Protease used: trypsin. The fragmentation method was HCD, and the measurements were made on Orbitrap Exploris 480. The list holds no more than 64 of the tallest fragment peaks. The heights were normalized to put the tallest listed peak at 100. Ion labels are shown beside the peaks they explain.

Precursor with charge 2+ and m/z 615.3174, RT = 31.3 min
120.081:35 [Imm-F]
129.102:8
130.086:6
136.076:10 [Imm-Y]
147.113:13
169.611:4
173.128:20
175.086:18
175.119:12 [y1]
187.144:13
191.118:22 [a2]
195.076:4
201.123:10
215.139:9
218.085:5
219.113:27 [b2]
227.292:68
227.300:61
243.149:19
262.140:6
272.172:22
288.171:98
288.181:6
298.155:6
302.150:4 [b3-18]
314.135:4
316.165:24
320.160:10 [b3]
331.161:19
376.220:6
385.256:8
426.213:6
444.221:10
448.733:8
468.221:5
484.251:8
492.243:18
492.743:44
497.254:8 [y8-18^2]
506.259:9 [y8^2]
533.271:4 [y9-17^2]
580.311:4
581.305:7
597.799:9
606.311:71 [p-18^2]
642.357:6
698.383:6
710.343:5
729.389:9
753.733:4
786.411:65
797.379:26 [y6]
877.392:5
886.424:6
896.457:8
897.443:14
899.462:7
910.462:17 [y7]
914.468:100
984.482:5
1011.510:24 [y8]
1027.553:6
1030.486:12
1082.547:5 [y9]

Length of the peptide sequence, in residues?
Residue count: 10.

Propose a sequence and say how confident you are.
#1 FATLYSTRDR 0.95

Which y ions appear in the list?
y1, y6, y7, y8 and y9.

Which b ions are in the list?
b2 and b3.

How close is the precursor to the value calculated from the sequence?
The calculated m/z equals 615.3173; accordingly, the error equals +0.2 ppm.